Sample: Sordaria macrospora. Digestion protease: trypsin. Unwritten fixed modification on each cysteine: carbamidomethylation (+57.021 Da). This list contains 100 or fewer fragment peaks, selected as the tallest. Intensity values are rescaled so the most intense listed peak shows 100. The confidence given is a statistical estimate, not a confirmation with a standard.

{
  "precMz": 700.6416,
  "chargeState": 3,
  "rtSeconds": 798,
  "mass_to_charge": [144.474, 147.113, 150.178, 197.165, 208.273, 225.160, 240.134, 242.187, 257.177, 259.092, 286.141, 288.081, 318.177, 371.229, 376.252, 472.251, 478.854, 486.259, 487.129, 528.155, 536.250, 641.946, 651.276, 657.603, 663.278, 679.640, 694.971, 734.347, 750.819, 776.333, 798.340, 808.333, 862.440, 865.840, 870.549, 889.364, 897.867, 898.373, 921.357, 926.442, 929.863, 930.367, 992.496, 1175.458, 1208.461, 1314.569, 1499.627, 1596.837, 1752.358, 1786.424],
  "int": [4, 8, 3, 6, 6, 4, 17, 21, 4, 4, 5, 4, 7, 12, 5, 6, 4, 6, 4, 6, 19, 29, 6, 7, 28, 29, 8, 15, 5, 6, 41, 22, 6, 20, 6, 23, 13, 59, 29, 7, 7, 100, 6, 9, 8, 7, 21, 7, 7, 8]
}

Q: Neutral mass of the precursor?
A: 2098.903 Da, the result of (m/z minus 1.00728) times 3.

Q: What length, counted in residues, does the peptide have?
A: It has 18 residues.

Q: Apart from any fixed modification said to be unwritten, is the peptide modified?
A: Yes, it bears oxidation on M15.

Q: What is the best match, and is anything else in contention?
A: LKEDDGEEEEKFDAM(ox)GNK
How sure: 99%

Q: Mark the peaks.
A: {"y1": 147.113, "b2-NH3": 225.160, "b2": 242.187, "int. DDG": 288.081, "y3": 318.177, "b3": 371.229, "y5-CH4SO": 472.251, "b4": 486.259, "y5": 536.250, "y6": 651.276, "prec-NH3³⁺": 694.971, "y7-CH4SO": 734.347, "y7": 798.340, "y8-CH4SO": 862.440, "y16-CH4SO²⁺": 897.867, "b8-H2O": 898.373, "y16-NH3²⁺": 921.357, "y8": 926.442, "y16²⁺": 929.863, "y13": 1499.627}

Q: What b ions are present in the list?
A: b2, b3 and b4.